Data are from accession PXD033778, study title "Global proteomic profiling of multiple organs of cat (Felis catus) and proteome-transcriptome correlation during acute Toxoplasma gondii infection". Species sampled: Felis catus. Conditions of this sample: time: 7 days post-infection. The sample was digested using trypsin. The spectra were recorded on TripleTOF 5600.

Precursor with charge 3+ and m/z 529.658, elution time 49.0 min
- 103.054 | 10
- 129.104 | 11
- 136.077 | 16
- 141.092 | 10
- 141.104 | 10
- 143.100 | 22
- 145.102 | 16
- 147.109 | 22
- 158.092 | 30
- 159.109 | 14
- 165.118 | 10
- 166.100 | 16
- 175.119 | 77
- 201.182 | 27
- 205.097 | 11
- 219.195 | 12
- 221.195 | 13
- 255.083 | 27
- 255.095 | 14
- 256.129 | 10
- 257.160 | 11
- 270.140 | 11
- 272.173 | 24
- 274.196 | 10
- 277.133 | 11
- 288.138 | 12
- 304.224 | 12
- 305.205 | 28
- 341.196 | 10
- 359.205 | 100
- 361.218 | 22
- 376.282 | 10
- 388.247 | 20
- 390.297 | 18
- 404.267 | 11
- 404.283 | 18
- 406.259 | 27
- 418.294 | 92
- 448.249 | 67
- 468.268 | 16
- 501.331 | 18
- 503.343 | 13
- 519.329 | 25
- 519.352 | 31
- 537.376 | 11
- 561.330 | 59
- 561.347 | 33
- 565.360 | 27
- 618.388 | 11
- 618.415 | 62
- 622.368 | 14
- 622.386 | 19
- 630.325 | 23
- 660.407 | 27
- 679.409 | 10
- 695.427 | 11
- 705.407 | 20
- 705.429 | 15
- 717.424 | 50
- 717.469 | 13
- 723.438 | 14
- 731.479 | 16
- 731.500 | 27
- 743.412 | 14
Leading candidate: [iTRAQ8plex]-TLVLLLGVDPSR
Confidence: 90%
PTMs: an iTRAQ 8-plex tag on the N-terminus
Formula: C65[13C]7H127N18[15N]O20
Monoisotopic mass: 1585.9710 Da
Matched intensity: 28%
Bonds covered: 8 of 11
Measured neutral mass: 1585.952 Da
Order not fixed by the main ion series: G7-D9, P10-S11
Fragment matches:
158.092	y1-17
175.119	y1
341.196	y3-18
359.205	y3
406.259	b1
501.331	b2-18
519.352	b2
618.415	b3
630.325	y6
731.500	b4
743.412	y7